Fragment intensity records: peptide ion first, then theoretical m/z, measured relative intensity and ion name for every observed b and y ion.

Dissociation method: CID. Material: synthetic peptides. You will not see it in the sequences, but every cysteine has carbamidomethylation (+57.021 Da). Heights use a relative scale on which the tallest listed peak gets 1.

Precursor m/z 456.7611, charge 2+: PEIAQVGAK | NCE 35
    147.1128  0.02 y1
    218.1499  0.01 y2
    227.1026  0.44 b2
    275.1714  0.06 y3
    340.1867  0.13 b3
    343.7134  0.02 y7^2
    374.2398  0.05 y4
    411.2238  0.04 b4
    502.2984  0.07 y5
    539.2824  0.03 b5
    573.3355  0.45 y6
    638.3508  0.03 b6
    686.4196  1.00 y7
    695.3723  0.02 b7
    766.4094  0.04 b8
    815.4622  0.21 y8

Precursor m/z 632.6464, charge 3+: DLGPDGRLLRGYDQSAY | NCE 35
    182.0812  0.07 y1
    229.1183  0.02 b2
    253.1183  0.05 y2
    536.7565  0.02 y9^2
    699.8599  0.05 y12^2
    714.8651  0.05 b13^2
    778.8944  0.12 b14^2
    805.8997  0.10 y14^2
    822.4105  0.41 b15^2
    834.4105  0.63 y15^2
    857.9290  1.00 b16^2

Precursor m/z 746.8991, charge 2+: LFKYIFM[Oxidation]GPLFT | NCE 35
    261.1598  0.03 b2
    267.1339  0.08 y2
    389.2547  0.09 b3
    477.2708  0.05 y4
    534.2922  0.24 y5
    552.3181  0.17 b4
    557.2937  0.05 b9^2
    613.8358  0.25 b10^2
    616.8228  0.08 y10^2
    665.4021  0.77 b5
    681.3276  0.29 y6
    687.3699  1.00 b11^2
    690.3571  0.03 y11^2
    812.4705  0.39 b6
    828.3961  0.67 y7
    941.4801  0.08 y8
    959.5059  0.45 b7
    1016.5274  0.09 b8
    1104.5435  0.42 y9
    1113.5802  0.05 b9
    1226.6642  0.44 b10
    1232.6384  0.15 y10
    1373.7327  0.01 b11

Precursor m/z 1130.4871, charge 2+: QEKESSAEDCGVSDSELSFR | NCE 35
    409.2194  0.06 y3
    522.3035  0.11 y4
    651.3461  0.05 y5
    738.3781  0.55 y6
    805.3177  0.02 b15^2
    853.4050  0.06 y7
    889.3898  0.05 b8
    926.3811  0.04 b17^2
    937.8891  0.08 y17^2
    940.4371  0.29 y8
    969.8971  0.05 b18^2
    1001.9366  0.29 y18^2
    1004.4167  0.11 b9
    1039.5055  0.09 y9
    1043.4313  0.02 b19^2
    1066.4579  1.00 y19^2
    1096.5270  0.16 y10
    1164.4474  0.04 b10
    1256.5576  0.71 y11
    1320.5372  0.02 b12
    1371.5845  0.24 y12
    1407.5692  0.01 b13
    1500.6271  0.10 y13
    1522.5962  0.15 b14
    1571.6642  0.06 y14
    1658.6963  0.08 y15
    1745.7283  0.10 y16
    1851.7549  0.02 b17
    1874.7709  0.09 y17

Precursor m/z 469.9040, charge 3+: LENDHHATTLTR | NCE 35
    243.1339  0.13 b2
    276.1666  0.02 y2
    357.1768  0.01 b3
    373.6645  0.03 b6^2
    389.2507  0.08 y3
    400.2247  0.18 y7^2
    409.1830  0.11 b7^2
    459.7068  0.13 b8^2
    490.2984  0.08 y4
    526.2676  0.04 y9^2
    566.7727  0.03 b10^2
    583.2891  1.00 y10^2
    591.3461  0.13 y5
    609.2627  0.02 b5
    647.8104  0.19 y11^2
    662.3832  0.13 y6
    746.3217  0.03 b6
    799.4421  0.04 y7

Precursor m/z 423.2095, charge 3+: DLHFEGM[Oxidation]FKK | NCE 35
    147.1128  0.05 y1
    183.5922  0.03 b3^2
    211.6417  0.01 y3^2
    229.1183  0.06 b2
    257.1264  0.03 b4^2
    275.2078  0.03 y2
    285.1594  0.05 y4^2
    313.6702  0.22 y5^2
    350.1585  0.01 b6^2
    366.1772  0.10 b3
    378.1915  0.05 y6^2
    451.7257  0.29 y7^2
    497.2104  0.03 b8^2
    513.2456  0.05 b4
    520.2551  1.00 y8^2
    561.2579  0.12 b9^2
    569.3116  0.04 y4
    576.7972  0.08 y9^2
    626.3331  0.04 y5
    642.2882  0.08 b5
    699.3097  0.05 b6

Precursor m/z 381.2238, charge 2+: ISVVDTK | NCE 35
    201.1234  0.38 b2
    248.1605  0.54 y2
    281.1658  0.04 y5^2
    300.1918  0.04 b3
    363.1874  0.06 y3
    399.2602  0.02 b4
    462.2558  0.27 y4
    514.2871  0.33 b5
    561.3243  1.00 y5
    648.3563  0.47 y6

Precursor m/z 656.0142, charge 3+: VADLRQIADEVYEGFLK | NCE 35
    260.1969  0.04 y2
    286.1397  0.02 b3
    378.7000  0.05 y6^2
    398.7374  0.05 b7^2
    399.2238  0.02 b4
    407.2653  0.06 y3
    428.2342  0.04 y7^2
    434.2560  0.08 b8^2
    464.2867  0.20 y4
    491.7694  0.10 b9^2
    492.7555  0.04 y8^2
    550.2689  0.05 y9^2
    555.3250  0.03 b5
    556.2908  0.64 b10^2
    585.7875  0.03 y10^2
    593.3293  0.22 y5
    605.8250  0.78 b11^2
    642.3295  0.03 y11^2
    683.3835  0.04 b6
    687.3566  0.14 b12^2
    706.3588  0.02 y12^2
    751.8779  0.27 b13^2
    756.3926  1.00 y6
    780.3887  0.13 b14^2
    784.4094  0.04 y13^2
    796.4676  0.10 b7
    840.9514  0.04 y14^2
    853.9229  0.23 b15^2
    855.4611  0.23 y7
    867.5047  0.10 b8
    898.4649  0.36 y15^2
    910.4649  0.23 b16^2
    933.9835  0.07 y16^2
    982.5316  0.05 b9
    984.5037  0.06 y8
    1099.5306  0.12 y9
    1111.5742  0.14 b10
    1170.5677  0.05 y10
    1210.6426  0.05 b11